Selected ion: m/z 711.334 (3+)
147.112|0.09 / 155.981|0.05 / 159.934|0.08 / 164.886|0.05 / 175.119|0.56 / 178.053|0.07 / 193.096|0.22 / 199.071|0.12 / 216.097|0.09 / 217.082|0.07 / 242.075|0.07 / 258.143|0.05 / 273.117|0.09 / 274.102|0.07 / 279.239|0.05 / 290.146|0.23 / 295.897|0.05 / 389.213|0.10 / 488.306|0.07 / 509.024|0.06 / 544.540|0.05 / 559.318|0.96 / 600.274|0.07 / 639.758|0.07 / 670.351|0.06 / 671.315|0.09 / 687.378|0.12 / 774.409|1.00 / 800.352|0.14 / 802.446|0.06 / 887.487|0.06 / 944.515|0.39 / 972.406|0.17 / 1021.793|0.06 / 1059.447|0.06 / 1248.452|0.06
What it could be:
1. [Carbamidomethyl]-YPGPQAEGDSEGLSQGLVDR (confidence 0.70)
2. something unlisted (confidence 0.30)
Peak labels: [(175.119, "y1"), (193.096, "a1"), (199.071, "int SE-H2O"), (216.097, "int SQ"), (217.082, "int SE"), (258.143, "int GLS"), (273.117, "y2-NH3"), (274.102, "int SEG"), (290.146, "y2"), (389.213, "y3"), (559.318, "y5"), (600.274, "b5"), (670.351, "y6-NH3"), (671.315, "b6"), (687.378, "y6"), (774.409, "y7"), (800.352, "b7"), (887.487, "y8"), (944.515, "y9"), (972.406, "b9")]

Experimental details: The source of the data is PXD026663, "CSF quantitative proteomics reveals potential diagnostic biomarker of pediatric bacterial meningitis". This sample is of Homo sapiens origin. Conditions of this sample: material: cerebrospinal fluid. Protein digestion was performed with trypsin. Mass spectrometer: Q Exactive. Charge deconvolution was applied to those fragments whose charge was readable.